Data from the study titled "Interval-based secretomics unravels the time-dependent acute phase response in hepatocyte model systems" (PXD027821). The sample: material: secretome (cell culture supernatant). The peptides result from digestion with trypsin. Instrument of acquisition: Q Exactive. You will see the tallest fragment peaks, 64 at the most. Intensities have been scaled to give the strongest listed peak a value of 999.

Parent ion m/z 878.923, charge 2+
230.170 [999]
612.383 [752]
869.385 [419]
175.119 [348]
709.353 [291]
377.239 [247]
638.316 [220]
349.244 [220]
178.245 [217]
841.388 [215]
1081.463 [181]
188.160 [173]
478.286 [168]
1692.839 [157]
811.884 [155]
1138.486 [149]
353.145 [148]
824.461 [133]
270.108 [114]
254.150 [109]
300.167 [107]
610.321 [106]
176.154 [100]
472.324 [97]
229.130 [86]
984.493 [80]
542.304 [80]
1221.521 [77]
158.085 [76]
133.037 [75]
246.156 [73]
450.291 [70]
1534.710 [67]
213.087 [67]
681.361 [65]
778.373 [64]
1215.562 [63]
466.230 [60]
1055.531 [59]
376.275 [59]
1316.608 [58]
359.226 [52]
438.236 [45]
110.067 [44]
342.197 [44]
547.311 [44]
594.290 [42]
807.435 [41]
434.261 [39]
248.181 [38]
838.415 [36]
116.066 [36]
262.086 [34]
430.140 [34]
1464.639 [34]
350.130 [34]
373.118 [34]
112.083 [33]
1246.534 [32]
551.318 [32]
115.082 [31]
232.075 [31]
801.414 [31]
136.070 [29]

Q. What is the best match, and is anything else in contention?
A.
1. (tmt)-FTC(cam)AC(cam)PDGM(ox)LLAR, probability 0.99

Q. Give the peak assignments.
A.
mz,ion
175.12,y1
246.16,y2
472.32,y4
377.24,b1
478.29,b2
638.32,b3
709.35,b4
869.39,b5
1081.46,b7
1138.49,b8
229.13,y2-NH3
612.38,y6-CH4SO
824.46,y8-CH4SO
984.49,y9-CH4SO
1055.53,y10-CH4SO
1215.56,y11-CH4SO
1316.61,y12-CH4SO
1221.52,b9-CH4SO
349.24,a1
450.29,a2
610.32,a3
681.36,a4
841.39,a5
270.11,int PDG
373.12,int C(cam)PD
430.14,int C(cam)PDG
230.17,cleaved tag

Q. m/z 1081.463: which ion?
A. The ion at m/z 1081.463 is b7, corresponding to the first 7 residues (FTCACPD), charge 1+.

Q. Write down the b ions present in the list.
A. b1, b2, b3, b4, b5, b7 and b8.

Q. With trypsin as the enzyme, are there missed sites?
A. The peptide contains none.

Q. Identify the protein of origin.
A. Low-density lipoprotein receptor (LDLR, P01130), residues 694 to 706.